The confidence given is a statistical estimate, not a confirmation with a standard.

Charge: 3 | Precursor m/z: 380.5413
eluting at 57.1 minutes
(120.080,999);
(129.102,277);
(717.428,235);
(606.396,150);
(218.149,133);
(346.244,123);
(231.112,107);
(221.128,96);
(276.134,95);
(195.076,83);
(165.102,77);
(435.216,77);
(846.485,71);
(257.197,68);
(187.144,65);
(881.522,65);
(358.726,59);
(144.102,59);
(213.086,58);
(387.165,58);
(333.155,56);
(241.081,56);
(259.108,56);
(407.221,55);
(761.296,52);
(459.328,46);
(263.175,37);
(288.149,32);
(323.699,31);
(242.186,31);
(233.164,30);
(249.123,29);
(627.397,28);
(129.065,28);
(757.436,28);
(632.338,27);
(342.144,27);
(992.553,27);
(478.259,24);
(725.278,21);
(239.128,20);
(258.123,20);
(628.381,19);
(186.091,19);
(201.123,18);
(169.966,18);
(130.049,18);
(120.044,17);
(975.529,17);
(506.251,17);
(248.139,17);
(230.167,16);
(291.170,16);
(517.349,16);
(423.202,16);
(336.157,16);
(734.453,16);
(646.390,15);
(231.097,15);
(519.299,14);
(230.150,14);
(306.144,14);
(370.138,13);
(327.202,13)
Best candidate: EEFQFIKKA, near certain
Modified residues: none | Elemental formula: C54H82N12O15 | Precursor error: -0.2 ppm | Intensity explained: 53% | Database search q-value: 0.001 | Source protein: Microfibrillar-associated protein 1 (MFAP1, P55081) | Residues: 58-66
Peak labels: 218.149 is y2+, 346.244 is y3+, 459.328 is y4+, 230.167 is y4++, 606.396 is y5+, 734.453 is y6+, 881.522 is y7+, 201.123 is y2-NH3+, 717.428 is y6-NH3+, 992.553 is y8-H2O+, 241.081 is b2-H2O+, 231.097 is a2+, 242.186 is internal IK, 248.139 is internal FQ-CO, 257.197 is internal KK, 276.134 is internal FQ, 423.202 is internal FQF, 517.349 is internal FIKK, 120.080 is immonium F

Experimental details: The material is from Homo sapiens. Experimental condition: strain: CAMA-1; material: cell line; health: breast adenocarcinoma (HR+); treatment: abemaciclib. Digestion protocol: none (no protease). Run on LTQ FT.